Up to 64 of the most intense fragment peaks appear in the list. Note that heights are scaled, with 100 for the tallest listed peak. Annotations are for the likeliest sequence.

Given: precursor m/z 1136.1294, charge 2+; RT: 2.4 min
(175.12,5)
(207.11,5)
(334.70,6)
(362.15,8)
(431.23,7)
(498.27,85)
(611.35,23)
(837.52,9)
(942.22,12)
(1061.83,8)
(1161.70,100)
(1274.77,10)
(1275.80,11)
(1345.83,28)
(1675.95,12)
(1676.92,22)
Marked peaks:
175.12  y1
498.27  y4
611.35  y5
837.52  y7
1161.70  y10
1274.77  y11
1345.83  y12
1675.95  y15
431.23  b4-H2O
Sequence: ISFTFSNEALPNLLILPPER
Confidence in the match: probable
Not ruled out: -
PTMs: none | Theoretical neutral mass: 2270.2311 Da | Mass error: +5.8 ppm | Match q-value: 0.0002 | Residues whose order the peaks leave open: I1-F5, S6-E8, P11-L13, P17-E19

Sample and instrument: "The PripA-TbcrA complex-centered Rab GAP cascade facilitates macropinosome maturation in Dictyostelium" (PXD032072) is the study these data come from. Sampled organism(s): Dictyostelium discoideum. Protease for the digest: trypsin. Fragmentation by HCD; spectra measured on Q Exactive.